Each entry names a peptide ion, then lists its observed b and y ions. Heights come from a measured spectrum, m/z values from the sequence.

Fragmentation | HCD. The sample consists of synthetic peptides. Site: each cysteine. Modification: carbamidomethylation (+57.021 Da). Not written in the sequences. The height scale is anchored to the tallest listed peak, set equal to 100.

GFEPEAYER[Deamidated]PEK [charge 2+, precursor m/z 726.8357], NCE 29
147.113 ... 4 = y1
205.097 ... 43 = b2
276.155 ... 1 = y2
334.140 ... 9 = b3
373.208 ... 28 = y3
530.293 ... 7 = y4
560.269 ... 100 = y9^2
624.791 ... 1 = y10^2
631.272 ... 3 = b6
659.336 ... 10 = y5
794.336 ... 2 = b7
822.399 ... 15 = y6
893.436 ... 17 = y7
923.378 ... 1 = b8
1022.479 ... 7 = y8
1119.532 ... 41 = y9
1248.574 ... 2 = y10

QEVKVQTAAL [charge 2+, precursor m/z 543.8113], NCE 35
132.102 ... 100 = y1
203.139 ... 88 = y2
258.108 ... 26 = b2
274.176 ... 3 = y3
292.674 ... 2 = b5^2
356.703 ... 2 = b6^2
357.177 ... 16 = b3
407.227 ... 3 = b7^2
442.745 ... 5 = b8^2
478.264 ... 4 = b9^2
485.272 ... 8 = b4
584.340 ... 15 = b5
712.399 ... 7 = b6
730.446 ... 8 = y7
813.446 ... 6 = b7
829.514 ... 13 = y8
884.484 ... 7 = b8
955.521 ... 3 = b9

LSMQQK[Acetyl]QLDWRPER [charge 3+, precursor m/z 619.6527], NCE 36
175.119 ... 25 = y1
201.123 ... 19 = b2
372.201 ... 100 = y5^2
401.214 ... 28 = y3
429.714 ... 8 = y6^2
486.257 ... 5 = y7^2
550.286 ... 19 = y8^2
635.339 ... 39 = y9^2
699.368 ... 46 = y10^2
743.395 ... 48 = y5
763.397 ... 37 = y11^2
828.917 ... 27 = y12^2
872.433 ... 42 = y13^2

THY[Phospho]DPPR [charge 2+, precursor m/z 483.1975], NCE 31
175.119 ... 16 = y1
239.114 ... 37 = b2
272.172 ... 8 = y2
369.224 ... 100 = y3
432.674 ... 24 = y6^2
482.144 ... 3 = b3
597.170 ... 38 = b4
727.281 ... 19 = y5

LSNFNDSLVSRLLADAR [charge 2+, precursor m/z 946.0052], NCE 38
175.119 ... 13 = y1
201.123 ... 3 = b2
246.156 ... 100 = y2
315.166 ... 3 = b3
361.183 ... 2 = y3
432.220 ... 2 = y4
462.235 ... 1 = b4
545.304 ... 2 = y5
600.857 ... 16 = y11^2
658.388 ... 4 = y6
1645.854 ... 13 = b15

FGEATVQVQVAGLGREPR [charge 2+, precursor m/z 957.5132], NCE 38
175.119 ... 28 = y1
205.097 ... 19 = b2
272.172 ... 100 = y2
334.140 ... 27 = b3
401.214 ... 4 = y3
405.177 ... 12 = b4
506.225 ... 7 = b5
541.807 ... 4 = y10^2
557.315 ... 7 = y4
605.293 ... 6 = b6
655.370 ... 6 = y12^2
704.905 ... 9 = y13^2
755.428 ... 12 = y14^2
784.442 ... 6 = y7
790.947 ... 18 = y15^2
855.480 ... 12 = y8
883.979 ... 4 = y17^2
954.548 ... 8 = y9
1082.607 ... 9 = y10
1181.675 ... 10 = y11
1309.734 ... 11 = y12
1513.812 ... 4 = b15
1642.855 ... 9 = b16

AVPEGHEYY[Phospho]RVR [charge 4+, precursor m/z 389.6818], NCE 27
171.113 ... 22 = b2
175.119 ... 9 = y1
274.187 ... 1 = y2
337.163 ... 1 = y4^2
368.166 ... 3 = y7^3
387.173 ... 9 = y8^3
418.694 ... 10 = y5^2
430.187 ... 8 = y9^3
462.538 ... 100 = y10^3
483.216 ... 8 = y6^2
551.745 ... 12 = y7^2
580.256 ... 75 = y8^2
644.777 ... 51 = y9^2
673.318 ... 6 = y4
836.381 ... 8 = y5
965.424 ... 6 = y6